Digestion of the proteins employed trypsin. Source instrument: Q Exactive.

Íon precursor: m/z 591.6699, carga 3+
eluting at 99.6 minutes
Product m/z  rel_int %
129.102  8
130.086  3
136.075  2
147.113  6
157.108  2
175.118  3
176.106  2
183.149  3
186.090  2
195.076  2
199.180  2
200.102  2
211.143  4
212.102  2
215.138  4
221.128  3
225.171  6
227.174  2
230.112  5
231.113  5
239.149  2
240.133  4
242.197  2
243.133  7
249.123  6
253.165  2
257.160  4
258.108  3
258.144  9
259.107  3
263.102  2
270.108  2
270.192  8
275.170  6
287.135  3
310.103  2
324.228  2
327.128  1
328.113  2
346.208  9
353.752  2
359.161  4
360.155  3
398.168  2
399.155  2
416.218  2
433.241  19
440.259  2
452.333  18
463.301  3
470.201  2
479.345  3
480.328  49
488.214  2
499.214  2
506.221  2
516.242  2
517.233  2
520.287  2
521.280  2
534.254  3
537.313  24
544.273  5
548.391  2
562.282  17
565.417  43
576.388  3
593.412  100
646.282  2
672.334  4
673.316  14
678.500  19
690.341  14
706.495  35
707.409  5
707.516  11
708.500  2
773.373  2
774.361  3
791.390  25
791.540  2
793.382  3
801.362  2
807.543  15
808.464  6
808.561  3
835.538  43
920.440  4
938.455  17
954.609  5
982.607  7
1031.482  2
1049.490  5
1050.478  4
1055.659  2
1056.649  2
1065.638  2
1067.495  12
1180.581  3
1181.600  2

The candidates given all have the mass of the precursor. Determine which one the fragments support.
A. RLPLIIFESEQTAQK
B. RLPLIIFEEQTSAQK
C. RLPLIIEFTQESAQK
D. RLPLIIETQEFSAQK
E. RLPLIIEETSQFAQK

Answer C: RLPLIIEFTQESAQK.

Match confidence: 99%
Fragment matches: 129.102 (y1-H2O) | 130.086 (y1-NH3) | 147.113 (y1) | 175.118 (b3-H2O^2) | 183.149 (int LP-CO) | 199.180 (int LI-CO) | 200.102 (int AQ) | 211.143 (int LP) | 212.102 (int TQ-H2O) | 215.138 (int IE-CO) | 221.128 (int FT-CO) | 227.174 (int LI) | 230.112 (int TQ) | 231.113 (int FT-H2O) | 242.197 (a2) | 243.133 (int IE) | 249.123 (int FT) | 253.165 (b2-NH3) | 257.160 (y2-H2O) | 258.108 (int QE) | 258.144 (y2-NH3) | 270.192 (b2) | 275.170 (y2) | 287.135 (int SAQ) | 324.228 (int LPL) | 346.208 (y3) | 353.752 (b6^2) | 416.218 (y4-NH3) | 433.241 (y4) | 452.333 (a4) | 463.301 (b4-NH3) | 480.328 (b4) | 506.221 (int EFTQ) | 534.254 (y9^2) | 544.273 (y5-H2O) | 562.282 (y5) | 565.417 (a5) | 576.388 (b5-NH3) | 593.412 (b5) | 672.334 (y6-H2O) | 673.316 (y6-NH3) | 678.500 (a6) | 690.341 (y6) | 706.495 (b6) | 773.373 (y7-H2O) | 774.361 (y7-NH3) | 791.390 (y7) | 807.543 (a7) | 835.538 (b7) | 920.440 (y8-H2O) | 938.455 (y8) | 954.609 (a8) | 982.607 (b8) | 1049.490 (y9-H2O) | 1050.478 (y9-NH3) | 1065.638 (b9-H2O) | 1067.495 (y9) | 1180.581 (y10)